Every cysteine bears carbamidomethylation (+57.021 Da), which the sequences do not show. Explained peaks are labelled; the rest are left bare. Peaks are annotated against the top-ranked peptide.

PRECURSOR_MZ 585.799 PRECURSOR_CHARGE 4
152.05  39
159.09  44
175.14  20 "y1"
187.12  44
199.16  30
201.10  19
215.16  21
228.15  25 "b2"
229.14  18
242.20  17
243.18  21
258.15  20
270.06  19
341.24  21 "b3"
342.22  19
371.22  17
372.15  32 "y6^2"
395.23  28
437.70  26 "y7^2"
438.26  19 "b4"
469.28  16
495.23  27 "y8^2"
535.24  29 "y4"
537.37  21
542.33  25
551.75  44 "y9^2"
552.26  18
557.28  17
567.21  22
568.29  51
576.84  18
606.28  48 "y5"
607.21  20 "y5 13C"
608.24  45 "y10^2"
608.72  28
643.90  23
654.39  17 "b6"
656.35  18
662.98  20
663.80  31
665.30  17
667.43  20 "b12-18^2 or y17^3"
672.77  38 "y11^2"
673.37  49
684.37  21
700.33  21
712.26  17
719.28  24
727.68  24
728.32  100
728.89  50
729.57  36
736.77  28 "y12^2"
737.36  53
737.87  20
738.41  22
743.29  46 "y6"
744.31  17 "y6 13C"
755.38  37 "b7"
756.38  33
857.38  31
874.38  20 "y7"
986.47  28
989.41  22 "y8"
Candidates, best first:
* VKLPTDTLQELLDMHAACER: 0.99
Modified residues: only the fixed ones
Elemental formula: C99H166N28O33S2
Theoretical neutral mass: 2339.1614 Da
Backbone bonds with an ion: 15 of 19
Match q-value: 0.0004
Protein: Guanylate-binding protein 6 (GBP6, Q6ZN66)
Position in protein: 342-361
Species: Homo sapiens
Residues the ladder does not order: V1-K2, T5-D6, A17-E19

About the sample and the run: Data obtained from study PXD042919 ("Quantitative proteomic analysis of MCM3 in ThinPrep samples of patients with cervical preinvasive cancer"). The sample material stems from Homo sapiens. Pilot clinical proteomics study testing whether proteins measured in residual ThinPrep cervical cytology samples (notably MCM3 and EVPL) can discriminate women with no lesion (NILM), ASC-US and low-grade lesion or worse (≥LSIL). These runs are the label-free DDA shotgun analyses of individual patient ThinPrep samples, measured in monthly batches on two Orbitrap instruments; targeted PRM was used for quantification. Proteins were cut into peptides with trypsin. Fragments were measured at unit resolution, so match them within 0.5 m/z.